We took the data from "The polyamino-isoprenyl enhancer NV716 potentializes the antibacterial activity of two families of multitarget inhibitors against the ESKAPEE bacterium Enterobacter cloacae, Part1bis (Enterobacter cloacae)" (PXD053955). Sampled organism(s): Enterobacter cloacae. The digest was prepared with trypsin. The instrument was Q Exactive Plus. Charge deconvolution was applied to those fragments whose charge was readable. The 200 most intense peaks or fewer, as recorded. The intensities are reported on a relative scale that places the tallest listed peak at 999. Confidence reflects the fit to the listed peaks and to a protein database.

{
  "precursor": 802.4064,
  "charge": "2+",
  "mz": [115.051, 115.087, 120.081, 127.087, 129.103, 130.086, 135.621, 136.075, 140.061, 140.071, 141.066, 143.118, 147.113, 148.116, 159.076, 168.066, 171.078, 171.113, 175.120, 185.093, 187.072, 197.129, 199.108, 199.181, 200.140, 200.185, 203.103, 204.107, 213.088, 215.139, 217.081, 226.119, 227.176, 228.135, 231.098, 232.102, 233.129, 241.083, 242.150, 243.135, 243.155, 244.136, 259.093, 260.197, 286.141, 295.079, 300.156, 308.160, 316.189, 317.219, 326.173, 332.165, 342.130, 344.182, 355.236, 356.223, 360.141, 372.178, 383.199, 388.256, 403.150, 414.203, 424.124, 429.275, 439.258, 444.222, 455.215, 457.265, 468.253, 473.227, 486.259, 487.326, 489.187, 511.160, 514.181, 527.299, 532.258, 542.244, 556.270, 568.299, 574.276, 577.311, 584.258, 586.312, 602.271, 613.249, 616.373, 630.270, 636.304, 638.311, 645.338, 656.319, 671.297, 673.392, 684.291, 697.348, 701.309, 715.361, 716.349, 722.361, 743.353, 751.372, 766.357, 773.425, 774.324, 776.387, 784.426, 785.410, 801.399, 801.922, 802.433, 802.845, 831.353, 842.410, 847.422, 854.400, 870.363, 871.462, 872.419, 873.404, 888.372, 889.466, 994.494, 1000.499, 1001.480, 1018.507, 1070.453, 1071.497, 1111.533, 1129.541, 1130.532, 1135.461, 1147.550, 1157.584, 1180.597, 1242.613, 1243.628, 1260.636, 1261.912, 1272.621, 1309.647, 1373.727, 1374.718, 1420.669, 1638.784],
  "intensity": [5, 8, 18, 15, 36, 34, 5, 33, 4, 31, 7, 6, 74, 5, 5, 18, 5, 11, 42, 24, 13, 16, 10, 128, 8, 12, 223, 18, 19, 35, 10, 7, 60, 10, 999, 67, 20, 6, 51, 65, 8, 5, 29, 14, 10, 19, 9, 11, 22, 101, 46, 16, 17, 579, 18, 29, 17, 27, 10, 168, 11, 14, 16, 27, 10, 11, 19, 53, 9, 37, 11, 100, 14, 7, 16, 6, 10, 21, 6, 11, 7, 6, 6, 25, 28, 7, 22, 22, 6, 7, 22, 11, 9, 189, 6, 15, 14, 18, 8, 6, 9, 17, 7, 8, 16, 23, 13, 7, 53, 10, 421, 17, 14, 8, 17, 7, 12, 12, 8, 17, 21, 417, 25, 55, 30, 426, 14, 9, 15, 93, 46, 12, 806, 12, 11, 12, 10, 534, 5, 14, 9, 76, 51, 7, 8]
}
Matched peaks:
mz,ion
147.113,y1 +K
260.197,y2 +L
317.219,y3 +G
388.256,y4 +A
487.326,y5 +V
616.373,y6 +E
673.392,y7 +G
889.466,y9 +SE
1018.507,y10 +E
1147.550,y11 +E
574.276,y11^2
1260.636,y12 +I
1373.727,y13 +I
231.098,b2 +TE
344.182,b3 +I
457.265,b4 +I
586.312,b5 +E
129.103,y1-H2O
130.086,y1-NH3
784.426,y8-H2O
785.410,y8-NH3
871.462,y9-H2O
1000.499,y10-H2O
1001.480,y10-NH3
1129.541,y11-H2O
213.088,b2-H2O
326.173,b3-H2O
439.258,b4-H2O
568.299,b5-H2O
697.348,b6-H2O
203.103,a2
316.189,a3
429.275,a4
143.118,int. VA-CO
159.076,int. EG-CO
171.113,int. VA
187.072,int. EG
199.181,int. II-CO
215.139,int. EI-CO
217.081,int. ES
227.176,int. II
228.135,int. VAG
241.083,int. EE-H2O
242.150,int. AGL
243.135,int. EI
259.093,int. EE
286.141,int. GEV
300.156,int. EVA
372.178,int. IEE
403.150,int. ESEG
148.116,y1 M+1
200.185,int. II-CO M+1
204.107,a2 M+1
232.102,b2 M+1
243.155,int. AGL M+1
244.136,int. EI M+1
Best match: TEIIEESEGEVAGLK, 50% / TEIIEESEGEVAGIK, 50%
Leucine and isoleucine cannot be told apart here.